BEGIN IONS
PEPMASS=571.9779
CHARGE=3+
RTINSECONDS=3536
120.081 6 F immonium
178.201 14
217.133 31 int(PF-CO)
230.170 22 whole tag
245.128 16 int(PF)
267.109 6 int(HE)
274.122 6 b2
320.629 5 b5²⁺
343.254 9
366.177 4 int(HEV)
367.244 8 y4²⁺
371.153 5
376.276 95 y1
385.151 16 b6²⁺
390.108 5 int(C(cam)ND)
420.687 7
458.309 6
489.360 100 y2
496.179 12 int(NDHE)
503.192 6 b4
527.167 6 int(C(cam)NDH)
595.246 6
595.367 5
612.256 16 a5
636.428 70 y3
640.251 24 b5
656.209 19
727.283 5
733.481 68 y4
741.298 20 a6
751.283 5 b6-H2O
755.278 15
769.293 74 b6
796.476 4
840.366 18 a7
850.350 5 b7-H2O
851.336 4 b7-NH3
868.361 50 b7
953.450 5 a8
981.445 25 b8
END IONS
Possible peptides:
1. LC(cam)NDHEVLPFIK(tmt) [99%]
Mods: carbamidomethylation on C2 and a TMT 6/10/11-plex tag on K12; Formula: C75[13C]4H125N18[15N]O21S; Share of listed intensity explained: 88%; Cleavages seen: 9 of 11; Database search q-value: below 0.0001; Measured neutral mass: 1712.912 Da; Order not fixed by the main ion series: L1-C2, N3-D4

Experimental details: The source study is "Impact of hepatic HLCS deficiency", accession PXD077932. The biological source of the sample is Mus musculus. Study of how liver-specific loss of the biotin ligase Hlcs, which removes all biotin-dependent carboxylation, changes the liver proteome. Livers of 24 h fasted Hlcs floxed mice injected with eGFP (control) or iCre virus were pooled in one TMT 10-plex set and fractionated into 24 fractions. Recorded for this sample: run type: fraction series; material: liver; genotype: Hlcs floxed; time: 24 h fasted; tmt mix: eGFP-injected control and iCre-injected Hlcs liver knockout; fraction: 13. Enzyme used for proteolysis: trypsin. Spectra from Orbitrap Fusion Lumos, fragmentation method HCD.